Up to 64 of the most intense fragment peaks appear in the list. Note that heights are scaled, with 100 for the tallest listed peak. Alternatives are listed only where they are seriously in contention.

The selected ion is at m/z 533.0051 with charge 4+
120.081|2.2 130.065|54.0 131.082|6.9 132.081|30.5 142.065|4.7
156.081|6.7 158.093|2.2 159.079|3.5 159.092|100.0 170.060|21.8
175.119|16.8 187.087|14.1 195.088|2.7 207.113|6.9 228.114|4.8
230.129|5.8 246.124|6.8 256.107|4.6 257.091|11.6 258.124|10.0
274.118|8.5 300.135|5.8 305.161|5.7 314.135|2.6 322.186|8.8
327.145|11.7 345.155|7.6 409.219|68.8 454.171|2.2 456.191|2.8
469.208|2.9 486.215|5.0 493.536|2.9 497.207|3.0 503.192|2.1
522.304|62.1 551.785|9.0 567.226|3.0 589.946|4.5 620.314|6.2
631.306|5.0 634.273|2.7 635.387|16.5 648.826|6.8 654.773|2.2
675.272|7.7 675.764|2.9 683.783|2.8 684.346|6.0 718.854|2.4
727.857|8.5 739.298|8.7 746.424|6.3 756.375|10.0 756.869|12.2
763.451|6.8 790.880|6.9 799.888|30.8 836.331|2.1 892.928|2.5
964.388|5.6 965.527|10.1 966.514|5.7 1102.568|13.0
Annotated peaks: {"120.081": "F immonium", "158.093": "y1-NH3", "159.092": "W immonium", "175.119": "y1", "195.088": "internal GH", "230.129": "internal AW-CO", "246.124": "a2", "256.107": "b2-H2O", "258.124": "internal AW", "274.118": "b2", "305.161": "y2-NH3", "322.186": "y2", "327.145": "b3-H2O", "345.155": "b3", "409.219": "y3", "456.191": "b13+++", "522.304": "y4", "551.785": "y9++", "620.314": "y10++", "635.387": "y5", "648.826": "y11++", "683.783": "b13++", "684.346": "y12++", "718.854": "y13-H2O++", "727.857": "y13++", "739.298": "b14-NH3++", "746.424": "y6-NH3", "756.375": "y14++", "763.451": "y6", "790.880": "y15-H2O++", "799.888": "y15++", "892.928": "y16++", "1102.568": "y9"}
Match: WSAWSGSAGHHSDQLLSFR
ID confidence: very high, 99%
Intensity explained: 65%
Cleavages seen: 15 of 18
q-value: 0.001
From protein: Beta-crystallin A2 (CRYBA2, P26444)
Location: 78-96

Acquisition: The sample derives from Bos taurus. The study characterises proteins that may form the extracellular diffusion barrier in the bovine lens. Three regions of the lens cortex, defined by dye penetration, were isolated by laser capture microdissection. Soluble and insoluble protein fractions from each region were compared by quantitative proteomics. Sample details: material: lens cortex (laser capture microdissected). The proteins were cleaved with trypsin. The mass spectrometer used was Q Exactive Plus, with HCD as the fragmentation method.